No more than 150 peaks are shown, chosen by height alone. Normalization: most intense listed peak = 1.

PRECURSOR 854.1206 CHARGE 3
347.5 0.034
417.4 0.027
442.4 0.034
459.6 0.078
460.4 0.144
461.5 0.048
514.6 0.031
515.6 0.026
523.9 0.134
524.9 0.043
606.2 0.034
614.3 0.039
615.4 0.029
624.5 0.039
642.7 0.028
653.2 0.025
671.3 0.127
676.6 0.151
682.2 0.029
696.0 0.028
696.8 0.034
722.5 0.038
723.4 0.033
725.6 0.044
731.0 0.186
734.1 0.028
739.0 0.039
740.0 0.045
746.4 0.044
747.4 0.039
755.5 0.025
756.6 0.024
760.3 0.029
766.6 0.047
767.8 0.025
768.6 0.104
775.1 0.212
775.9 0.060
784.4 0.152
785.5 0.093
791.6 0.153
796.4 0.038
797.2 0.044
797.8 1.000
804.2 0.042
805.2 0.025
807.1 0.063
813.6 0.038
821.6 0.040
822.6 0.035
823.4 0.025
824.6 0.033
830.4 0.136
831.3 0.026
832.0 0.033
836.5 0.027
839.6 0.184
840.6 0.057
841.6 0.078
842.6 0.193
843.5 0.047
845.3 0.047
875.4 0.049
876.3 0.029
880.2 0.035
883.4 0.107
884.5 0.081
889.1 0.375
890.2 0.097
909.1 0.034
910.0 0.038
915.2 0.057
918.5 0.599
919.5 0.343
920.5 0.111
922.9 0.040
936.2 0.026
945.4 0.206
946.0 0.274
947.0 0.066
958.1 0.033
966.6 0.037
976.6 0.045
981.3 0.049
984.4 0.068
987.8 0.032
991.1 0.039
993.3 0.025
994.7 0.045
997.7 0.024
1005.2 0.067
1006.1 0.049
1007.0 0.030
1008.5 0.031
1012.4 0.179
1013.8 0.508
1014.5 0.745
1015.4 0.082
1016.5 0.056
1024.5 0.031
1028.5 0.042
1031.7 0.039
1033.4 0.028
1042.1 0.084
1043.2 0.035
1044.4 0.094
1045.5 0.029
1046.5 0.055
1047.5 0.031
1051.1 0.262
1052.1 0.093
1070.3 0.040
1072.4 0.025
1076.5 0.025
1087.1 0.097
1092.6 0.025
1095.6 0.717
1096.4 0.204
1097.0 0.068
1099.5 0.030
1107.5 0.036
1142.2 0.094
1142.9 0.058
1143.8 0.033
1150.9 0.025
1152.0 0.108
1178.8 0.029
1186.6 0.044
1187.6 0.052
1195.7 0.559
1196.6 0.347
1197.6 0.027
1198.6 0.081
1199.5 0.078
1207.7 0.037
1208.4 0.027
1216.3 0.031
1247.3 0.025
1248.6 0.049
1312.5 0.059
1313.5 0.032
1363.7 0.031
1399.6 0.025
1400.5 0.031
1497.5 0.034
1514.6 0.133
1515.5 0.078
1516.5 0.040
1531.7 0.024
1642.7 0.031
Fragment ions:
| m/z | ion |
|---|---|
| 460.4 | y_4 |
| 722.5 | y_6 +FD |
| 918.5 | y_8 +PV |
| 1046.5 | y_9 +K |
| 523.9 | y_9++ |
| 1248.6 | y_11 +SD |
| 775.1 | y_13++ +WN |
| 839.6 | y_14++ +E |
| 889.1 | y_15++ +V |
| 946.0 | y_16++ +L |
| 1014.5 | y_17++ +H |
| 676.6 | y_17+++ |
| 1095.6 | y_18++ +Y |
| 731.0 | y_18+++ |
| 1152.0 | y_19++ +L |
| 768.6 | y_19+++ |
| 1195.7 | y_20++ +S |
| 797.8 | y_20+++ |
| 671.3 | b_6 |
| 784.4 | b_7 +L |
| 883.4 | b_8 +V |
| 1012.4 | b_9 +E |
| 1198.6 | b_10 +W |
| 1399.6 | b_12 +NS |
| 1514.6 | b_13 +D |
| 1642.7 | b_14 +K |
| 1051.1 | b_18++ |
| 1042.1 | b_18-H2O++ |
| 1142.2 | b_20-H2O++ |
| 830.4 | y_14-H2O++ or y_21+++ |
| 461.5 | y_4 13C |
| 785.5 | b_7 13C |
| 919.5 | y_8 13C |
| 1047.5 | y_9 13C |
| 1515.5 | b_13 13C |
Best hit: AVSLYHLVEWNSDKPVFDLSLK (prob. 99%)
Chemical formula: C120H182N28O34
Mass error: +1.0 ppm
Matched intensity: 55%
Backbone bonds with an ion: 15 of 21

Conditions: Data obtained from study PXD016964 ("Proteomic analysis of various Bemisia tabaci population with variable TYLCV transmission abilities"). This one is from Bemisia tabaci. The protease used was trypsin. Spectrometer: LTQ Orbitrap Velos. Fragment masses are of low resolution, good to about 0.5 m/z.